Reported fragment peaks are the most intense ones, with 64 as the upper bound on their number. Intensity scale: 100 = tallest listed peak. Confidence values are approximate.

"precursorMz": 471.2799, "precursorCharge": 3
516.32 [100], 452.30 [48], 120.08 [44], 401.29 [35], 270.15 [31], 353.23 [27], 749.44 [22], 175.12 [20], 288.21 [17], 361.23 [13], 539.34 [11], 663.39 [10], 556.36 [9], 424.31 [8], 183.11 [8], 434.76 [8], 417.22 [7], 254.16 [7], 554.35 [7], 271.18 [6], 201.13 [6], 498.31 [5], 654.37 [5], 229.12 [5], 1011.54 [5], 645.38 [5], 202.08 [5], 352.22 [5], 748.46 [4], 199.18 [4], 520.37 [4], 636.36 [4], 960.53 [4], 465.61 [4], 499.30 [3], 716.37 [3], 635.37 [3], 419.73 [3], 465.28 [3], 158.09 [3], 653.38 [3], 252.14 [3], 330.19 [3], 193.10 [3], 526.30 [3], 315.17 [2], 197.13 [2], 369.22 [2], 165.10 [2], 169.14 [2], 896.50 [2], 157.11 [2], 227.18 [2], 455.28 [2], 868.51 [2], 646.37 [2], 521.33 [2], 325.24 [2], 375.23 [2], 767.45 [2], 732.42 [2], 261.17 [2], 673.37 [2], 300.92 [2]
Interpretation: RPVVSN[Ammonia-loss]LFDLLR - low
Explained peaks: 120.08 [immonium F]; 157.11 [y(1)-H2O]; 158.09 [y(1)-NH3]; 169.14 [int(PV-CO)]; 175.12 [y(1)]; 197.13 [int(PV)]; 199.18 [int(LL-CO)]; 201.13 [int(DL-CO)]; 227.18 [int(LL)]; 229.12 [int(DL)]; 254.16 [b(2)]; 261.17 [b(5)-H2O(2+)]; 271.18 [y(2)-NH3]; 288.21 [y(2)]; 325.24 [a(3)]; 353.23 [b(3)]; 375.23 [b(7)(2+)]; 401.29 [y(3)]; 424.31 [a(4)]; 452.30 [b(4)]; 465.28 [precursor-H2O(3+)]; 465.61 [precursor-NH3(3+)]; 498.31 [y(4)-H2O]; 516.32 [y(4)]; 521.33 [b(5)-H2O]; 539.34 [b(5)]; 636.36 [b(6)]; 645.38 [y(5)-H2O]; 663.39 [y(5)]; 732.42 [b(7)-NH3]; 749.44 [b(7)]; 960.53 [y(8)]; 1011.54 [b(9)]

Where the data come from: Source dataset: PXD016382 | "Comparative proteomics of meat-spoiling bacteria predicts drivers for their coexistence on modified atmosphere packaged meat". Sample conditions: material: bacterial cells; medium: meat simulation medium; time: exponential growth phase. Proteins were subjected to digestion with trypsin. Instrument and fragmentation method: Q Exactive HF-X, HCD.